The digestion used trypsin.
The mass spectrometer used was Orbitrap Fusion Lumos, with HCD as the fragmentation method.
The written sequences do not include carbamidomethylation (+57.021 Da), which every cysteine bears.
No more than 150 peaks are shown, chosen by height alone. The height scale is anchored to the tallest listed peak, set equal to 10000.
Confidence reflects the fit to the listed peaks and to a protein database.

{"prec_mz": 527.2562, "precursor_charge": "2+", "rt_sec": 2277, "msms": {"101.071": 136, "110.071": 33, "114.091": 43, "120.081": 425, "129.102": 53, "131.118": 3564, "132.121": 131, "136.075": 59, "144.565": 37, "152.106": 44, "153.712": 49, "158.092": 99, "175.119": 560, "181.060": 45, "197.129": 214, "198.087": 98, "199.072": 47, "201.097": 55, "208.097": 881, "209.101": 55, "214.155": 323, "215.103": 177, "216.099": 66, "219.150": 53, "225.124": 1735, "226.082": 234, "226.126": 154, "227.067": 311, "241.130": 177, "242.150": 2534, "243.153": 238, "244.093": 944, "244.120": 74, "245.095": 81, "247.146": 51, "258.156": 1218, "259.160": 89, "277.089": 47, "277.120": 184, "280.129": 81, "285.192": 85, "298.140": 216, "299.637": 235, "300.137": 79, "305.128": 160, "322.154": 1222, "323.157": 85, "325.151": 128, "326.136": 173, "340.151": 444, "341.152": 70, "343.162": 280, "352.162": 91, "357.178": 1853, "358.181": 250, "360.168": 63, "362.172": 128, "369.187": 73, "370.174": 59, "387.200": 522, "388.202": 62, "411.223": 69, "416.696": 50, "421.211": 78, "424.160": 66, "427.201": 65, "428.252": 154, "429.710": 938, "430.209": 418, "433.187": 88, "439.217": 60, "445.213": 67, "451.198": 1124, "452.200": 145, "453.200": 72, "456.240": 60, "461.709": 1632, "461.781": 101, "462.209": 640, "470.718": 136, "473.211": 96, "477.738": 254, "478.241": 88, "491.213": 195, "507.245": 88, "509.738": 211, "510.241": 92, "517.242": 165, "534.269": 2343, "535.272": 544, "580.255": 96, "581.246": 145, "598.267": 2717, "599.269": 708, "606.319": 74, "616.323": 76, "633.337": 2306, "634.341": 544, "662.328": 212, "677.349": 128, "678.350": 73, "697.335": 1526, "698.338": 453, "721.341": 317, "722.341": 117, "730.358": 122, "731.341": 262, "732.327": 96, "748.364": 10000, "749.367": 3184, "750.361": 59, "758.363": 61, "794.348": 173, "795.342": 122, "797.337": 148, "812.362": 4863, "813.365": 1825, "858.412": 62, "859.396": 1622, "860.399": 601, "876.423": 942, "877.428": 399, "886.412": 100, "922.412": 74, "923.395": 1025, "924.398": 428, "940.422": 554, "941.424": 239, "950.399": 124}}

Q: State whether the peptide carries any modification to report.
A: Yes, the peptide bears oxidation on M7.

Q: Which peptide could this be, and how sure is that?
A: LQDVFEM(ox)R
Confidence: very strong

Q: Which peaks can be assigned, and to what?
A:
y6-CH4SO: 748.364
y6: 812.362
y6-CH4SO isotope: 749.367
y4: 598.267
b2: 242.150
y4-CH4SO: 534.269
y5-CH4SO: 633.337
b3: 357.178
y6 isotope: 813.365
b2-NH3: 225.124
y7-H2O++: 461.709
y5: 697.335
y2: 322.154
y2-CH4SO: 258.156
y3: 451.198
y7-NH3: 923.395
internal-QD: 244.093
y7-CH4SO: 876.423
y4 isotope: 599.269
y7-H2O++ isotope: 462.209
y1: 175.119
y7: 940.422
y4-CH4SO isotope: 535.272
y5-CH4SO isotope: 634.341
y3-CH4SO: 387.200
y5 isotope: 698.338
b3-NH3: 340.151
y7-NH3 isotope: 924.398
imm F: 120.081
y7-CH4SO isotope: 877.428
a2: 214.155
internal-QDV: 343.162
b3 isotope: 358.181
y7 isotope: 941.424
b2 isotope: 243.153
y4++: 299.637
internal-DVFE: 491.213
internal-FE: 277.120
internal-DV: 215.103
y6-H2O: 794.348
y2-NH3: 305.128
b2-NH3 isotope: 226.126
y4-NH3: 581.246
y3 isotope: 452.200
imm Q: 101.071
y7++: 470.718
internal-DVF: 362.172
y1-NH3: 158.092
y4-H2O: 580.255
y2-CH4SO isotope: 259.160
y3-H2O: 433.187
y2 isotope: 323.157
internal-QD isotope: 245.095
y4++ isotope: 300.137
y7-H2O: 922.412
y3 2nd isotope: 453.200
b3-NH3 isotope: 341.152
internal-QD-CO: 216.099
y3-CH4SO isotope: 388.202
b4-NH3: 439.217
internal-VF-CO: 219.150
internal-VF: 247.146

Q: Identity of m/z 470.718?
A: The ion y7++ gives the peak at m/z 470.718; it corresponds to the last 7 residues (QDVFEMR), charge 2+.